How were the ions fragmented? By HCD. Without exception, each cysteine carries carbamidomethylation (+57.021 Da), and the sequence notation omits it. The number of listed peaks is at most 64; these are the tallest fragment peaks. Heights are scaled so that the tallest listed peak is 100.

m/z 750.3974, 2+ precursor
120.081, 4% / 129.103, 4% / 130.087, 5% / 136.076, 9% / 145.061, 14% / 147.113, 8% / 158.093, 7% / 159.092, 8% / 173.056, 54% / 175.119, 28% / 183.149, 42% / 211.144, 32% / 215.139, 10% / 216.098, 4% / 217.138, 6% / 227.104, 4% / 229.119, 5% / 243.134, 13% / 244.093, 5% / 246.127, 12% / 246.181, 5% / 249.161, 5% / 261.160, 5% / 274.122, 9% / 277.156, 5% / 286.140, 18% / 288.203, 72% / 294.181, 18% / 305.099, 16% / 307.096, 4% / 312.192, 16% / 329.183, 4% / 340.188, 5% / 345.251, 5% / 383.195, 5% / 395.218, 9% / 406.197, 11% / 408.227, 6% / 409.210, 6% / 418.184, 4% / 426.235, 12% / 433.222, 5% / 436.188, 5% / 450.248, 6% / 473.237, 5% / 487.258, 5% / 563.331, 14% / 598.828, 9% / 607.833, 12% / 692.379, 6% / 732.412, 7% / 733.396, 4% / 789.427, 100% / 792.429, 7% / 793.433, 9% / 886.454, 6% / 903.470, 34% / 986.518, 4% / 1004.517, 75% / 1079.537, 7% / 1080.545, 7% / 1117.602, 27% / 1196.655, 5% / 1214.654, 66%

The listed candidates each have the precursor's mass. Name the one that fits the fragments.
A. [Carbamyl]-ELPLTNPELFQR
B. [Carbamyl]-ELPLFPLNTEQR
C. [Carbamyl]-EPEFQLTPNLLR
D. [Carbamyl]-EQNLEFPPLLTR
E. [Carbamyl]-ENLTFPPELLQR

Choice A, [Carbamyl]-ELPLTNPELFQR. Matched fragment ions of the b and y series: 14 for A, 8 for B, 3 for C, 2 for D and 2 for E.

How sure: 99%
Ions assigned: 175.12: y1+ | 450.25: y3+ | 563.33: y4+ | 692.38: y5+ | 789.43: y6+ | 395.22: y6++ | 903.47: y7+ | 1004.52: y8+ | 1117.60: y9+ | 1214.65: y10+ | 607.83: y10++ | 173.06: b1+ | 286.14: b2+ | 383.20: b3+ | 158.09: y1-NH3+ | 433.22: y3-NH3+ | 598.83: y10-H2O++ | 145.06: a1+ | 183.15: LP-CO internal | 211.14: LP internal | 215.14: LT internal | 216.10: TN internal | 227.10: PE internal | 243.13: EL internal | 261.16: LF internal | 294.18: PLT-H2O internal | 312.19: PLT internal | 329.18: LTN internal | 340.19: PEL internal | 426.24: PLTN internal | 487.26: PELF internal | 120.08: Imm-F